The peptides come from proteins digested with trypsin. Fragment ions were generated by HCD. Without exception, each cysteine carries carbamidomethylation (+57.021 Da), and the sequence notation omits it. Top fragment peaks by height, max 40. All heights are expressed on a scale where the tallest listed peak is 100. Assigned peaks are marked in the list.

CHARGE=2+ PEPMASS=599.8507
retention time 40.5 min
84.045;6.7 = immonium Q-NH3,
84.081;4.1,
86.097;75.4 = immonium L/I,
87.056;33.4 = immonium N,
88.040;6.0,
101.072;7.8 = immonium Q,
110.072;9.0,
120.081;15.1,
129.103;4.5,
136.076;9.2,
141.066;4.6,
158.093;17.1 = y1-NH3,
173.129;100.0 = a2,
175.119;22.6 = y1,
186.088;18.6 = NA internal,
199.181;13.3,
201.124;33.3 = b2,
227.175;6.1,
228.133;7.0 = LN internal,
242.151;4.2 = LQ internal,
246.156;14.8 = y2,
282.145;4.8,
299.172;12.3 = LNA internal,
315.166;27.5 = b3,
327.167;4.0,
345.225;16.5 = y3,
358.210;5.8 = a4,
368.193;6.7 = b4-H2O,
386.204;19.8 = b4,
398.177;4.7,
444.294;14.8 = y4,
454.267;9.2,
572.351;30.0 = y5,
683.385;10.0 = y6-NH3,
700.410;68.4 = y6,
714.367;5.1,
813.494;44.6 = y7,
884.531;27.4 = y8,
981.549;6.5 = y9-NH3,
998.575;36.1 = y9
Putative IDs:
1. SLNALQQVVAR | high, 99%
Elemental formula: C51H91N17O16
Precursor error: +3.2 ppm
Cleavages seen: 9 of 10
Neutral mass: 1197.687 Da
Residues whose order the peaks leave open: S1-L2